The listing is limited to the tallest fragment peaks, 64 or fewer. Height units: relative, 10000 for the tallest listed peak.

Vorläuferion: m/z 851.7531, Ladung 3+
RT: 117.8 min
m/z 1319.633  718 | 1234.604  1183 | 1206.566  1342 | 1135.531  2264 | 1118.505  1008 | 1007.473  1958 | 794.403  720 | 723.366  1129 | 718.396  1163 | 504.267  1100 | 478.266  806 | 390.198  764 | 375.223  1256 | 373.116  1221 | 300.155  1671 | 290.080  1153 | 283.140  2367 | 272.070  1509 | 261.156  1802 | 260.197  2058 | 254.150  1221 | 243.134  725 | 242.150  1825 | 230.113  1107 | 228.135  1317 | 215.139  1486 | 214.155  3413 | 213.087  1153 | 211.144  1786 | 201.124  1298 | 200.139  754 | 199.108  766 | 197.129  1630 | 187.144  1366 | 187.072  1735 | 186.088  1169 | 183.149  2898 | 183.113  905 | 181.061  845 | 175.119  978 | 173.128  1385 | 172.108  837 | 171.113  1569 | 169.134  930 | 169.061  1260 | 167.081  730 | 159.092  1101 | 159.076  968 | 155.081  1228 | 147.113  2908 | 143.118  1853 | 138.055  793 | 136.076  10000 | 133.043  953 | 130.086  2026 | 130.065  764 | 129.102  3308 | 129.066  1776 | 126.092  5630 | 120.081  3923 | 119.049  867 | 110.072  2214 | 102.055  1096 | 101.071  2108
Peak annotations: 147.11 y1 +K | 260.20 y2 +L | 375.22 y3 +D | 504.27 y4 +E | 718.40 y6 +TL | 1007.47 y8 +C[Carbamidomethyl]E | 1135.53 y9 +Q | 1234.60 y10 +V | 187.07 b2 +EG | 300.16 b3 +I | 1206.57 b11 | 129.10 y1-18 | 130.09 y1-17 | 1118.51 y9-17 | 169.06 b2-18 | 102.06 a1 | 159.08 a2 | 101.07 immonium Q | 133.04 immonium C(cam) | 136.08 immonium Y
Peptide matches:
1. EGILTQTDYANLVQC[Carbamidomethyl]ETLEDLK (0.99)
Modified residues: carbamidomethylation on C15
Molecular formula: C109H177N27O41S
Bond coverage: 11 of 21
Organism: Brugia malayi
Precursor neutral mass: 2552.237 Da
Order not shown by the fragments: E1-G2, L4-N11, C15-E16, T17-L18

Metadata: Biological source: Brugia malayi. Sample conditions: material: microfilariae; time: microfilariae; treatment: PNGase F deglycosylation in 18O water; extract: total tryptic peptides (no enrichment). Protein cleavage by trypsin. Instrument and fragmentation method: Q Exactive, HCD.